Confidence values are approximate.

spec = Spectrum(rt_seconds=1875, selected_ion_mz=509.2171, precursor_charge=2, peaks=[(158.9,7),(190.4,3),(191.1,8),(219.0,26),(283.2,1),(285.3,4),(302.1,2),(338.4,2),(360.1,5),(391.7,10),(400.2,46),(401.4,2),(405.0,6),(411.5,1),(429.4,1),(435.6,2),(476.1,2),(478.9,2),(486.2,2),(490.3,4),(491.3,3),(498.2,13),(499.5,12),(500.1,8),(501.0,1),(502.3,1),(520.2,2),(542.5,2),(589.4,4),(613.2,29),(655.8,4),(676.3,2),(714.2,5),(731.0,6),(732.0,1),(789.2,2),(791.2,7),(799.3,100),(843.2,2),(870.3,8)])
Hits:
1. FAWDC(cam)YR (very high)
Mods: carbamidomethylation on C5
Precursor error: +2.2 ppm
Bonds covered: 6 of 6
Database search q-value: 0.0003
From protein: Pyruvate, phosphate dikinase (Amuc_1974, B2UNS1)
Organism: Akkermansia muciniphila
Order not fixed by the main ion series: none
Marked peaks:
158.9 → W immonium
191.1 → a2
219.0 → b2
338.4 → y2
400.2 → y5²⁺
405.0 → b3
498.2 → y3
500.1 → precursor-H2O²⁺
520.2 → b4
613.2 → y4
799.3 → y5
843.2 → b6
870.3 → y6

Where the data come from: The analysed material came from Akkermansia muciniphila ATCC BAA-835. Conditions of this sample: strain: Muc T (ATCC BAA-835); material: cells; genotype: wild type; medium: basal medium with 0.5% purified mucin; time: 15 h. Enzyme used for proteolysis: trypsin. Instrument used: LTQ Orbitrap. Fragmentation used: CID. Fragment masses are of low resolution, good to about 0.5 m/z.